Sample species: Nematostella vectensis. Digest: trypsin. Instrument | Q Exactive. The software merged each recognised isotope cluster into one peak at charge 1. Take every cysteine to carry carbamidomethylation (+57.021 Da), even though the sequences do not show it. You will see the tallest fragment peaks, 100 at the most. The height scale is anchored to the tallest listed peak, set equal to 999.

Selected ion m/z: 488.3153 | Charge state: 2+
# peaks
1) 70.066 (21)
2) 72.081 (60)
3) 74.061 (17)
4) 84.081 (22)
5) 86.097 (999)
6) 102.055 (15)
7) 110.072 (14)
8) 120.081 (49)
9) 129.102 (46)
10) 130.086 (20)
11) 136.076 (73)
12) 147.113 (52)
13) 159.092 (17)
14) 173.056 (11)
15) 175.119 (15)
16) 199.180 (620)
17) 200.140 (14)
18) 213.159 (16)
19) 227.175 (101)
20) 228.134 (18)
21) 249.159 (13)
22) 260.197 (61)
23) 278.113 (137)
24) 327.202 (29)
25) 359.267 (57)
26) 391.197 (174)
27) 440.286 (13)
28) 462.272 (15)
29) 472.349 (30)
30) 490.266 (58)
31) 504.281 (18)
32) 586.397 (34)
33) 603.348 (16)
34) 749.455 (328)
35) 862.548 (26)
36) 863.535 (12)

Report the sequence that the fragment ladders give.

With m/z 488.3153 and charge 2+, the precursor has a neutral mass of 974.616 Da.

y series, reading in from the C-terminus, initial value water plus a proton (19.018):
y1 147.113: +128.095 = K
y2 260.197: +113.084 = L/I
y3 359.267: +99.070 = V
y4 472.349: +113.082 = L/I
y5 586.397: +114.048 = N
y6 749.455: +163.058 = Y
y7 862.548: +113.093 = L/I
How far from the last y ion to MH+? 113.08 = L/I

b series from the N-terminal end, starting value H+ (1.007):
b2 227.175: +226.168 = tentatively L/I + L/I
b4 504.281: +277.106 = a gap that fits N + Y (order open)

This spectrum was matched to LIYNIVLK, which has a computed mass of 974.616 Da. The masses do not tell L from I, so that choice is not read from the ladders.

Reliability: 99%
Matched peaks:
- L/I immonium, 86.097
- a2, 199.180
- y6, 749.455
- internal IYN, 391.197
- internal YN, 278.113
- b2, 227.175
- Y immonium, 136.076
- y2, 260.197
- V immonium, 72.081
- internal YNIV, 490.266
- y3, 359.267
- y1, 147.113
- y1-18, 129.102
- y5, 586.397
- y4, 472.349
- internal NIV, 327.202
- y7, 862.548
- K-17 immonium, 84.081
- y1-17, 130.086
- b4, 504.281
- internal NI, 228.134
- internal IV, 213.159
- internal NI-28, 200.140
- internal NIVL, 440.286